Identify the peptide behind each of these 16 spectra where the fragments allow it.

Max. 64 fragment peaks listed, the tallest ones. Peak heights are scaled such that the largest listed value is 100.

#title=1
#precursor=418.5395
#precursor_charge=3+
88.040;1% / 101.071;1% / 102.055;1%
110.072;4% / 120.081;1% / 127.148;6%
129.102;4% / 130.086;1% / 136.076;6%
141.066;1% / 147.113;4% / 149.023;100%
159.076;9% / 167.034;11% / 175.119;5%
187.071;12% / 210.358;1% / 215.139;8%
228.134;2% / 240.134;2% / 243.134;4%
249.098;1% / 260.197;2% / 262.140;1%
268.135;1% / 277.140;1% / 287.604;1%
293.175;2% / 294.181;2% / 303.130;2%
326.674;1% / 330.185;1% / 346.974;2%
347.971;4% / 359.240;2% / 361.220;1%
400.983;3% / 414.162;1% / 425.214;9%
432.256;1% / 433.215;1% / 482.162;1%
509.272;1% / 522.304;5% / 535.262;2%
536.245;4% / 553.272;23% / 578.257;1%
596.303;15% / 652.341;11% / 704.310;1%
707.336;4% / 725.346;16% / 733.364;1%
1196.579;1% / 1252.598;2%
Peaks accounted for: 88.04 -> D immonium; 110.07 -> H immonium; 136.08 -> Y immonium; 175.12 -> y1; 330.19 -> y5^2+; 359.24 -> y3; 482.16 -> b5; 522.30 -> y4; 1196.58 -> y10
Candidate: GGDHDIHYIAR (confidence 90%)
Elemental formula: C54H80N18O17; Precursor error: +1.4 ppm; Intensity explained: 9%; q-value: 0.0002

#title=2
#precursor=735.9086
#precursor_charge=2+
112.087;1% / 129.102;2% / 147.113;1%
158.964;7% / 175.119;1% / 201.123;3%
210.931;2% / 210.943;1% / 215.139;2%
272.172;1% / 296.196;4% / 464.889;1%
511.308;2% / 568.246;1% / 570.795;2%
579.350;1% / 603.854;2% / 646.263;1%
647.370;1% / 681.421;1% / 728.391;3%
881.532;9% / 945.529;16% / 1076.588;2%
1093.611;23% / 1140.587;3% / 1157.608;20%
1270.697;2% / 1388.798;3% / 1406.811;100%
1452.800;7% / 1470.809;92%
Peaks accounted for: 112.09 -> R-NH3 immonium; 175.12 -> y1; 201.12 -> b2; 272.17 -> y2; 296.20 -> b3-H2O; 511.31 -> y4-CH4SO; 570.80 -> y10-NH3^2+; 681.42 -> y6-CH4SO; 728.39 -> y6-NH3; 881.53 -> y8-CH4SO; 945.53 -> y8; 1093.61 -> y10-CH4SO; 1140.59 -> y10-NH3; 1157.61 -> y10; 1270.70 -> y11; 1470.81 -> precursor
Candidate: ISIPDTVGIM[+15.9949]RPR (confidence 90%)
Elemental formula: C63H111N19O19S; Precursor error: +0.1 ppm; Intensity explained: 58%; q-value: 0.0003

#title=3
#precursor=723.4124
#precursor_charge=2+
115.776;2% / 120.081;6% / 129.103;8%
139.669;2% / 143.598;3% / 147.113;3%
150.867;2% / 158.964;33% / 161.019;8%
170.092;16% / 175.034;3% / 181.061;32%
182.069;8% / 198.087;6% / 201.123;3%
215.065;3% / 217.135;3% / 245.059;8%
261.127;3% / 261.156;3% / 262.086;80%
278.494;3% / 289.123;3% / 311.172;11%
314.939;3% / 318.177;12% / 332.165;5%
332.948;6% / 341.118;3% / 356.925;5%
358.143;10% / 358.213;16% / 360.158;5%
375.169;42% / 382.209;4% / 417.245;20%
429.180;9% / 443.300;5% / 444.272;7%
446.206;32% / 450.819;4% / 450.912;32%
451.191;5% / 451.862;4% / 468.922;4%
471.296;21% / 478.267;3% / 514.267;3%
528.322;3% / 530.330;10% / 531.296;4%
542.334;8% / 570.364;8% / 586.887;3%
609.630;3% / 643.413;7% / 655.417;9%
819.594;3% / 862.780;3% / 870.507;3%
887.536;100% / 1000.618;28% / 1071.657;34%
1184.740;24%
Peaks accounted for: 120.08 -> F immonium; 129.10 -> y1-H2O; 147.11 -> y1; 198.09 -> b2-CH4SO; 245.06 -> b2-NH3; 261.13 -> internal-M[+15.9949]L; 261.16 -> y2; 262.09 -> b2; 311.17 -> b3-CH4SO; 318.18 -> y3; 332.17 -> internal-M[+15.9949]LA; 358.14 -> b3-NH3; 358.21 -> internal-LPF; 375.17 -> b3; 382.21 -> b4-CH4SO; 417.25 -> y4; 429.18 -> b4-NH3; 444.27 -> y8^2+; 446.21 -> b4; 471.30 -> internal-LPFL; 530.33 -> y5; 570.36 -> internal-PFLLV; 643.41 -> y6; 870.51 -> y8-NH3; 887.54 -> y8; 1000.62 -> y9; 1071.66 -> y10; 1184.74 -> y11
Candidate: NM[+15.9949]LALPFLLVGNK (confidence 99%)
Elemental formula: C67H112N16O17S; Precursor error: -0.7 ppm; Intensity explained: 68%; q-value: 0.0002

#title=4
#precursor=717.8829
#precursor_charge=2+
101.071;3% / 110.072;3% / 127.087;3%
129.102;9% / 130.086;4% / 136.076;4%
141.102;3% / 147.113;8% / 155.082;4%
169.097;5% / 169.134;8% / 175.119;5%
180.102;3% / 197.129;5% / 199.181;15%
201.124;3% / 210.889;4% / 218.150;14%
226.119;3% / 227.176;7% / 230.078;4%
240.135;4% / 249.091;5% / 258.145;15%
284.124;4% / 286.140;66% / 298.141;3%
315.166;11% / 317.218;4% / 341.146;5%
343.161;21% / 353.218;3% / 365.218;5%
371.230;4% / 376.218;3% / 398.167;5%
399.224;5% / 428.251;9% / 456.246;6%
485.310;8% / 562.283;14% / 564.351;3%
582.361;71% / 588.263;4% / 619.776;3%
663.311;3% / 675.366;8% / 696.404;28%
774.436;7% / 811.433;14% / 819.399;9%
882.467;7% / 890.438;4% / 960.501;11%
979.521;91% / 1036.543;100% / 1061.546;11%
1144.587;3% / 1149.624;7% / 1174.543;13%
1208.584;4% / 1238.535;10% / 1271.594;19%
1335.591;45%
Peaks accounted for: 127.09 -> internal-GP-CO; 129.10 -> y1-H2O; 130.09 -> y1-NH3; 141.10 -> internal-PA-CO; 147.11 -> y1; 155.08 -> internal-GP; 169.10 -> internal-PA; 199.18 -> internal-II-CO; 201.12 -> y2-NH3; 218.15 -> y2; 226.12 -> internal-GPA; 227.18 -> internal-II; 230.08 -> internal-DN; 258.15 -> a3; 284.12 -> internal-PAD; 286.14 -> b3; 317.22 -> y3; 341.15 -> internal-GPAD; 365.22 -> internal-PPAV; 371.23 -> y4-NH3; 398.17 -> internal-PADN; 399.22 -> b4; 428.25 -> a5; 456.25 -> b5; 485.31 -> y5; 582.36 -> y6; 696.40 -> y7; 811.43 -> y8; 882.47 -> y9; 979.52 -> y10; 1036.54 -> y11; 1149.62 -> y12
Candidate: GDIIGPADNPPAVAK (confidence 99%)
Elemental formula: C63H103N17O21; Precursor error: -0.1 ppm; Intensity explained: 68%; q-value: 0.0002

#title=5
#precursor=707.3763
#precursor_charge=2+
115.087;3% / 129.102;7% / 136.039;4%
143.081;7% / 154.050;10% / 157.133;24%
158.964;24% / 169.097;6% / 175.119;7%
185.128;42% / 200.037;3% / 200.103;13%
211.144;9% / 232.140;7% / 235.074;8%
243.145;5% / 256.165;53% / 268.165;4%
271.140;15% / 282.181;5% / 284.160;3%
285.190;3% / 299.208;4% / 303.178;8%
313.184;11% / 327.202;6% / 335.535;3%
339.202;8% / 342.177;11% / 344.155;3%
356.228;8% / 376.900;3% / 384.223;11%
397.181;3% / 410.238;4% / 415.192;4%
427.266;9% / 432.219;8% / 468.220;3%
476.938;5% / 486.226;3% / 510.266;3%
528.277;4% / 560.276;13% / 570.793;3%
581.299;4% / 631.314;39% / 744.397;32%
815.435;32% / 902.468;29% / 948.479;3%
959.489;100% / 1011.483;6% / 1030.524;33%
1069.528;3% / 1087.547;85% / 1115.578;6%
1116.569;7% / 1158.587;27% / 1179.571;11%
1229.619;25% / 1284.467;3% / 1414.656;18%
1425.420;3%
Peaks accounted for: 115.09 -> internal-AA-CO; 143.08 -> internal-AA; 157.13 -> a2; 175.12 -> y1; 185.13 -> b2; 200.10 -> internal-AQ; 232.14 -> y2; 256.17 -> b3; 271.14 -> internal-AAGA; 299.21 -> a4; 303.18 -> y3; 313.18 -> internal-LAQ; 327.20 -> b4; 356.23 -> a5; 384.22 -> b5; 415.19 -> y4-NH3; 432.22 -> y4; 560.28 -> y5; 570.79 -> y13-H2O^2+; 581.30 -> b8-H2O; 631.31 -> y6; 744.40 -> y7; 815.44 -> y8; 902.47 -> y9; 959.49 -> y10; 1030.52 -> y11; 1069.53 -> y12-H2O; 1087.55 -> y12; 1158.59 -> y13; 1229.62 -> y14
Candidate: ALAAGAGSALAQEAGR (confidence 99%)
Elemental formula: C58H100N20O21; Precursor error: +0.6 ppm; Intensity explained: 76%; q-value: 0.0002

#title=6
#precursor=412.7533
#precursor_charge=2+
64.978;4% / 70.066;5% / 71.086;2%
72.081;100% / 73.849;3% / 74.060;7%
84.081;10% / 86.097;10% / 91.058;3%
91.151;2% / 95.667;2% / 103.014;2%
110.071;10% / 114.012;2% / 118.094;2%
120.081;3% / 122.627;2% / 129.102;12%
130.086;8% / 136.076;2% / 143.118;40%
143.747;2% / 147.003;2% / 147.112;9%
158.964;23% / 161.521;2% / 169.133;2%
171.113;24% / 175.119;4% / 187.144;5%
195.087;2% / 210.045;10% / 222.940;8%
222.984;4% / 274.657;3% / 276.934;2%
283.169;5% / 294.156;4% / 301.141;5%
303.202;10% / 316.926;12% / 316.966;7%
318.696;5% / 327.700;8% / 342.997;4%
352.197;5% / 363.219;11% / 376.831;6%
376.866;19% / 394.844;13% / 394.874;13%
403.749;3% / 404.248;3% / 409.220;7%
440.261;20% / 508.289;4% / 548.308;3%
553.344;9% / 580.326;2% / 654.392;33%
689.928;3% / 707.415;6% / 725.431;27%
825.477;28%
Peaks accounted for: 72.08 -> V immonium; 74.06 -> T immonium; 84.08 -> K-NH3 immonium; 86.10 -> L/I immonium; 110.07 -> H immonium; 129.10 -> y1-H2O; 130.09 -> y1-NH3; 143.12 -> a2; 147.11 -> y1; 171.11 -> b2; 195.09 -> internal-HG; 294.16 -> internal-HGV; 303.20 -> y3; 318.70 -> y6-H2O^2+; 327.70 -> y6^2+; 352.20 -> internal-TIH; 363.22 -> y7^2+; 403.75 -> precursor-H2O^2+; 409.22 -> internal-TIHG; 440.26 -> y4; 553.34 -> y5; 654.39 -> y6; 707.42 -> y7-H2O; 725.43 -> y7
Candidate: VATIHGVK (confidence 99%)
Elemental formula: C37H65N11O10; Precursor error: +0.6 ppm; Intensity explained: 62%; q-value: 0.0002

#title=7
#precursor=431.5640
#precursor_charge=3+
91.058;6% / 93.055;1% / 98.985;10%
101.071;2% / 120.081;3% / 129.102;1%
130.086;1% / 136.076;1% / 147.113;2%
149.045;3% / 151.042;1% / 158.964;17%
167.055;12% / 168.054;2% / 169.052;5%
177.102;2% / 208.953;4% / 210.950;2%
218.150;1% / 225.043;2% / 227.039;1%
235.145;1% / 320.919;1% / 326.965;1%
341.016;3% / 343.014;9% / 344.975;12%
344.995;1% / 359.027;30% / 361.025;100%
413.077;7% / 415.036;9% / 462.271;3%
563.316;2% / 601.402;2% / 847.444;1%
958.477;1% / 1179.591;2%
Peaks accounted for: 101.07 -> Q immonium; 120.08 -> F immonium; 129.10 -> y1-H2O; 130.09 -> y1-NH3; 147.11 -> y1; 218.15 -> y2; 462.27 -> y4; 563.32 -> y5; 847.44 -> y7; 958.48 -> y8-NH3; 1179.59 -> y10
Candidate: IGFQFHTPFAK (confidence 90%)
Elemental formula: C64H89N15O14; Precursor error: -0.9 ppm; Intensity explained: 8%; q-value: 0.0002

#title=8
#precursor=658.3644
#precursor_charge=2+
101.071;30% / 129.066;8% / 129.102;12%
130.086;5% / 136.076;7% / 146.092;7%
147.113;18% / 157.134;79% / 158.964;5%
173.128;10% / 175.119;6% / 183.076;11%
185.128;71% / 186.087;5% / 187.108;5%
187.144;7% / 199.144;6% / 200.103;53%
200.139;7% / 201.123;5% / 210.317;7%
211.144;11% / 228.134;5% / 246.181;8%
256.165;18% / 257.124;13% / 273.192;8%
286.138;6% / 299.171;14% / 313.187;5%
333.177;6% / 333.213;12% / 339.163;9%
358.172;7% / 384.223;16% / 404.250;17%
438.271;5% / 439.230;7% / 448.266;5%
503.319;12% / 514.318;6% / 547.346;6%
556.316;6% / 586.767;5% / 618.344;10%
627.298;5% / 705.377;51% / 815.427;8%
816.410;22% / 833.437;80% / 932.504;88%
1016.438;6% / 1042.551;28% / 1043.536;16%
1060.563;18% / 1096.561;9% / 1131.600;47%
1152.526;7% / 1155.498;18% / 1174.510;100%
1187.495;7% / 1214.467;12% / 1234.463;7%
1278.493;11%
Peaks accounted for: 101.07 -> Q immonium; 129.10 -> y1-H2O; 130.09 -> y1-NH3; 147.11 -> y1; 157.13 -> a2; 185.13 -> b2; 187.11 -> internal-SV; 200.10 -> internal-AQ; 200.14 -> internal-QV-CO; 228.13 -> internal-QV; 246.18 -> y2; 256.17 -> b3; 286.14 -> internal-DVA; 299.17 -> internal-AQV; 313.19 -> internal-IAQ; 333.21 -> y3; 384.22 -> b4; 404.25 -> y4; 503.32 -> y5; 618.34 -> y6; 705.38 -> y7; 815.43 -> y8-H2O; 816.41 -> y8-NH3; 833.44 -> y8; 932.50 -> y9; 1042.55 -> y10-H2O; 1043.54 -> y10-NH3; 1060.56 -> y10; 1131.60 -> y11
Candidate: AIAQVQSDVASVK (confidence 99%)
Elemental formula: C56H98N16O20; Precursor error: -0.1 ppm; Intensity explained: 68%; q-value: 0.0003

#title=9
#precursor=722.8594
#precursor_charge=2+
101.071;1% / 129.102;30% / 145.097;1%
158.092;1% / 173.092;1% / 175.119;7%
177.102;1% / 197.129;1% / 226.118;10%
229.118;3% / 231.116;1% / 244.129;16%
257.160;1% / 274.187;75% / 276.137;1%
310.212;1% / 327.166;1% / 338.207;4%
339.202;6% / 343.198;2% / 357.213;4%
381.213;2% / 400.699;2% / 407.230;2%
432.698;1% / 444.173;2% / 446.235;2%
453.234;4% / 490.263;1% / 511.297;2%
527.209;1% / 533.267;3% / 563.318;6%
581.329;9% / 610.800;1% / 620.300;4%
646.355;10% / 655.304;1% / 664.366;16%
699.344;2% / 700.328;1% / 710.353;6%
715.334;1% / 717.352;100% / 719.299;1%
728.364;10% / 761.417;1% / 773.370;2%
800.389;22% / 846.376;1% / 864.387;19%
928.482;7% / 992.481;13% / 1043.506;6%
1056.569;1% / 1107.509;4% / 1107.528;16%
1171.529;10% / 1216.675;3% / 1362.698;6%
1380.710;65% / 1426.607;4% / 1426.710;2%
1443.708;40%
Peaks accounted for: 101.07 -> Q immonium; 158.09 -> y1-NH3; 175.12 -> y1; 197.13 -> a2; 229.12 -> internal-LD; 244.13 -> internal-DK; 257.16 -> y2-NH3; 274.19 -> y2; 276.14 -> internal-KM[+15.9949]; 310.21 -> a3; 338.21 -> b3; 357.21 -> internal-LDK; 400.70 -> y8-CH4SO^2+; 432.70 -> y8^2+; 444.17 -> internal-PSSGD; 446.24 -> y4; 453.23 -> b4; 533.27 -> y5; 563.32 -> b5-H2O; 581.33 -> b5; 610.80 -> y11^2+; 620.30 -> y6; 664.37 -> b6-CH4SO; 699.34 -> y7-H2O; 700.33 -> y7-NH3; 710.35 -> b6-H2O; 717.35 -> y7; 728.36 -> b6; 761.42 -> b7-CH4SO; 800.39 -> y8-CH4SO; 846.38 -> y8-H2O; 864.39 -> y8; 928.48 -> y9-CH4SO; 992.48 -> y9; 1043.51 -> y10-CH4SO; 1107.51 -> y10; 1107.53 -> b11-CH4SO; 1171.53 -> b11
Candidate: [-17.0265]-QLLDKM[+15.9949]PSSGDVR (confidence 99%)
Elemental formula: C60H101N17O22S; Precursor error: +1.0 ppm; Intensity explained: 66%; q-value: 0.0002

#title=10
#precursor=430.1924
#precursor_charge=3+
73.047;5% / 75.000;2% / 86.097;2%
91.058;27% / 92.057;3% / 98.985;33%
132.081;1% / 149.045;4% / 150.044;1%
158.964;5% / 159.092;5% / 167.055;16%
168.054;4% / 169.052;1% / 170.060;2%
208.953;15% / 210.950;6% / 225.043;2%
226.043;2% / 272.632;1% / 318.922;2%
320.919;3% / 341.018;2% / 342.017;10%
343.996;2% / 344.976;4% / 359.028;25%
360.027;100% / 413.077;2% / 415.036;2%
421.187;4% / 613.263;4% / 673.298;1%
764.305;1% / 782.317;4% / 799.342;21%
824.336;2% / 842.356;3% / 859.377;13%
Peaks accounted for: 86.10 -> L/I immonium; 799.34 -> b6
Candidate: [+42.0106]-M[+15.9949]FPIHDDAER (confidence 60%)

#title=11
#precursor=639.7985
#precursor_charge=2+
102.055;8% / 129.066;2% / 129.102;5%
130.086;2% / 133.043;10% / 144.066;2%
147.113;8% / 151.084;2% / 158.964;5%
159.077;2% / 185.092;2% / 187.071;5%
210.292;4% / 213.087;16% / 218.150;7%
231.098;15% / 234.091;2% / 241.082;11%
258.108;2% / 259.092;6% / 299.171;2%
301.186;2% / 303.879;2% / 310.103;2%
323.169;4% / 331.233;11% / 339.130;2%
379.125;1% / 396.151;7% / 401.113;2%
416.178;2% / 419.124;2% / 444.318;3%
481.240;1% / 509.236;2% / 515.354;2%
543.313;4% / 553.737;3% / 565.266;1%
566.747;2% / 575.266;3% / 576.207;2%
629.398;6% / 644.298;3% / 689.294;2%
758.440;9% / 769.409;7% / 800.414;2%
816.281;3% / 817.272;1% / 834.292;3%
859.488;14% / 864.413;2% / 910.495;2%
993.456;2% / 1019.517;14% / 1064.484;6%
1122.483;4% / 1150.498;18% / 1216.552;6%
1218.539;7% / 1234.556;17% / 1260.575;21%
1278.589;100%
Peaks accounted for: 102.06 -> E immonium; 129.10 -> y1-H2O; 130.09 -> y1-NH3; 147.11 -> y1; 159.08 -> a2; 187.07 -> b2; 565.27 -> y5; 800.41 -> y8-CH4SO; 864.41 -> y8; 993.46 -> y9; 1278.59 -> precursor
Candidate: DAVEGIEGM[+15.9949]VDK (confidence 90%)
Elemental formula: C52H87N13O22S; Precursor error: +1.2 ppm; Intensity explained: 32%; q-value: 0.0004

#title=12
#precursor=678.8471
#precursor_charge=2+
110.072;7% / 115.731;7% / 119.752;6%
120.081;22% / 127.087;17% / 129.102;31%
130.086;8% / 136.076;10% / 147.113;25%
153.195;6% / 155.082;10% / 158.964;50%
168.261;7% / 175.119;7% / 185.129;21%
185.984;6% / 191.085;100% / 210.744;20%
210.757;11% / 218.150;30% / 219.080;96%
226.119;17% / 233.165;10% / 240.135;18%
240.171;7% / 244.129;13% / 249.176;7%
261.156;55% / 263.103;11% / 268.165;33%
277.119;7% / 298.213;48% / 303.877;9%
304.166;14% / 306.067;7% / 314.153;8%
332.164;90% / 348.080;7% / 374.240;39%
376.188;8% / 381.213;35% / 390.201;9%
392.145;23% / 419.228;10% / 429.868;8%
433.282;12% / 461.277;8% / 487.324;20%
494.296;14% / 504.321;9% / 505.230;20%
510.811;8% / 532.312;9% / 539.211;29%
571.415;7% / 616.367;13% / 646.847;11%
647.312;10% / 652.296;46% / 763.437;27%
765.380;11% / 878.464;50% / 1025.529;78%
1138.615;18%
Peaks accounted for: 120.08 -> F immonium; 129.10 -> y1-H2O; 130.09 -> y1-NH3; 147.11 -> y1; 155.08 -> b2-CH4SO; 185.13 -> internal-AL; 191.09 -> a2; 219.08 -> b2; 244.13 -> y2-NH3; 261.16 -> y2; 263.10 -> internal-FD; 268.17 -> b3-CH4SO; 277.12 -> internal-FE; 304.17 -> a3; 314.15 -> b3-H2O; 332.16 -> b3; 374.24 -> y3; 376.19 -> internal-LFD; 390.20 -> internal-FEI; 392.15 -> internal-DFE; 487.32 -> y4; 505.23 -> internal-DFEI; 539.21 -> internal-FDFE; 616.37 -> y5; 646.85 -> precursor-CH4SO^2+; 763.44 -> y6; 878.46 -> y7; 1025.53 -> y8; 1138.62 -> y9
Candidate: M[+15.9949]ALFDFEIINK (confidence 99%)
Elemental formula: C63H97N13O18S; Precursor error: +0.1 ppm; Intensity explained: 64%; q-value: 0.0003

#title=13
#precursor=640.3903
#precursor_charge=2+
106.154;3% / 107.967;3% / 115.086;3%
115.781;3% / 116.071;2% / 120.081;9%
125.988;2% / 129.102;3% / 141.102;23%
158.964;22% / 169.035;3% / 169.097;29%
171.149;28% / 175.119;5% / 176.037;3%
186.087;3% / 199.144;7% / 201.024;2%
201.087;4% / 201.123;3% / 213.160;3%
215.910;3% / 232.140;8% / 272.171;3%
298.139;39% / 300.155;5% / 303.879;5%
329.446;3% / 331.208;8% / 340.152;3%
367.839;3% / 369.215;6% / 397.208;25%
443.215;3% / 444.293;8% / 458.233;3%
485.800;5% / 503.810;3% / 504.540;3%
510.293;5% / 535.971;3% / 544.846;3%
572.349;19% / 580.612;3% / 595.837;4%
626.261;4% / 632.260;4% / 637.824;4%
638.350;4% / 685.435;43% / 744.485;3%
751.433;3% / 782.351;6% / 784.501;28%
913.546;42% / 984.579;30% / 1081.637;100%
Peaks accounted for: 141.10 -> internal-PA-CO; 169.10 -> internal-PA; 171.15 -> a2; 175.12 -> y1; 199.14 -> b2; 201.09 -> internal-AE; 213.16 -> internal-VI; 232.14 -> y2; 298.14 -> internal-PAE; 300.16 -> internal-AEV; 331.21 -> y3; 397.21 -> internal-VPAE; 444.29 -> y4; 510.29 -> internal-PAEVI; 572.35 -> y5; 638.35 -> internal-PAEVIQ; 685.44 -> y6; 784.50 -> y7; 913.55 -> y8; 984.58 -> y9; 1081.64 -> y10
Candidate: VVPAEVIQIVGR (confidence 99%)
Elemental formula: C58H102N16O16; Precursor error: +0.1 ppm; Intensity explained: 76%; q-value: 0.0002

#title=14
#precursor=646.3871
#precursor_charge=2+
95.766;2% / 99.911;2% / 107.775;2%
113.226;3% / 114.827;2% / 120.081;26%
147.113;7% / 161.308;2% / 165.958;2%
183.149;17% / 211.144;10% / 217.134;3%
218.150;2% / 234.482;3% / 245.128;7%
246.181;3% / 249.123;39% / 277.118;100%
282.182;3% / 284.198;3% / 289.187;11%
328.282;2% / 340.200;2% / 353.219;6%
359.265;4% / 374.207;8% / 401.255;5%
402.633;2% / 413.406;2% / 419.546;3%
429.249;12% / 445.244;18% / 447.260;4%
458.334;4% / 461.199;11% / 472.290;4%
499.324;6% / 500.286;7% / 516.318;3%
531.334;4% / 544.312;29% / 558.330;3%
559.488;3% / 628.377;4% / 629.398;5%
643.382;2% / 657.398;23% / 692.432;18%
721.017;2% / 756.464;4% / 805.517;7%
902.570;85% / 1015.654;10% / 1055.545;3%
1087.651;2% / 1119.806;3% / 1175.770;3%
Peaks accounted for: 120.08 -> F immonium; 147.11 -> y1; 183.15 -> internal-IP-CO; 211.14 -> internal-IP; 246.18 -> y2; 249.12 -> a2; 277.12 -> b2; 284.20 -> internal-AVI; 359.27 -> y3; 374.21 -> internal-PLY; 445.24 -> internal-PLYA; 447.26 -> internal-LYAV; 458.33 -> y4; 544.31 -> internal-PLYAV; 657.40 -> internal-PLYAVI; 692.43 -> y6; 805.52 -> y7; 902.57 -> y8; 1015.65 -> y9
Candidate: FEIPLYAVIVK (confidence 99%)
Elemental formula: C65H102N12O15; Precursor error: +0.7 ppm; Intensity explained: 74%; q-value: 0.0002

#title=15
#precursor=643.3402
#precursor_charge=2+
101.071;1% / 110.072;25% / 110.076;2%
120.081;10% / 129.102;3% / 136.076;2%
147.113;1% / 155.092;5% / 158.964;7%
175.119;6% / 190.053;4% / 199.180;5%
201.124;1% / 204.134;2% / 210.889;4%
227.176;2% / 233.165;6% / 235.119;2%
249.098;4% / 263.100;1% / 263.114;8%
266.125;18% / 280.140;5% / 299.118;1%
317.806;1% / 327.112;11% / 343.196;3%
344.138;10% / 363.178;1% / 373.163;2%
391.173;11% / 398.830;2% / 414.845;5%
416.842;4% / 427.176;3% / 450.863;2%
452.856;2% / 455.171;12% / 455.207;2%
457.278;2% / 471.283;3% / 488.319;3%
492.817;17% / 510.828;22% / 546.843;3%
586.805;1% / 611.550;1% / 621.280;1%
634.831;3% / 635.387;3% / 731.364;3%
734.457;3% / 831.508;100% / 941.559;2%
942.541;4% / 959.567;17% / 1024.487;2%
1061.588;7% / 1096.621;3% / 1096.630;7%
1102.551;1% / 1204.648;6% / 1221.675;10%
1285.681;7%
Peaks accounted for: 101.07 -> Q immonium; 110.07 -> H immonium; 120.08 -> F immonium; 175.12 -> y1; 190.05 -> b1; 201.12 -> internal-LS; 263.11 -> b2-CH4SO; 266.13 -> internal-HQ; 299.12 -> a2; 327.11 -> b2; 363.18 -> internal-HQP; 391.17 -> b6-NH3^2+; 427.18 -> a3; 455.17 -> b3; 457.28 -> internal-PVFL; 488.32 -> y4; 634.83 -> precursor-NH3^2+; 635.39 -> y5; 734.46 -> y6; 831.51 -> y7; 941.56 -> y8-H2O; 942.54 -> y8-NH3; 959.57 -> y8; 1096.63 -> y9; 1285.68 -> precursor
Candidate: [+42.0106]-M[+15.9949]HQPVFLSIR (confidence 99%)
Elemental formula: C58H92N16O15S; Precursor error: +0.8 ppm; Intensity explained: 61%; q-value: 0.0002

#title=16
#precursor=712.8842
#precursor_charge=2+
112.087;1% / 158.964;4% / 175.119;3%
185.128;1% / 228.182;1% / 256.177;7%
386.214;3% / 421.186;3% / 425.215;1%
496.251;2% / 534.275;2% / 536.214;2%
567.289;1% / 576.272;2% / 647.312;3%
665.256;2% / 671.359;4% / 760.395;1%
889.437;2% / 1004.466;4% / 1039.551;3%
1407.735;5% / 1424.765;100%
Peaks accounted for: 112.09 -> R-NH3 immonium; 175.12 -> y1; 185.13 -> b2; 386.21 -> y3; 671.36 -> y5; 1039.55 -> b9; 1424.77 -> precursor
Candidate: IALNQVDREPNR (confidence 90%)
Elemental formula: C59H101N21O20; Precursor error: +0.5 ppm; Intensity explained: 72%; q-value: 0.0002

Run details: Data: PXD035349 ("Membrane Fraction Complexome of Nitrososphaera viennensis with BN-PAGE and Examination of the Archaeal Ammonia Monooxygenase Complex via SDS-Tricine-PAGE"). Species of origin: Nitrososphaera viennensis EN76. Proteins were cut into peptides with trypsin. MS used: Q Exactive HF. The peak lists were processed by MaxQuant, which moves fragments of known charge to their 1+ m/z.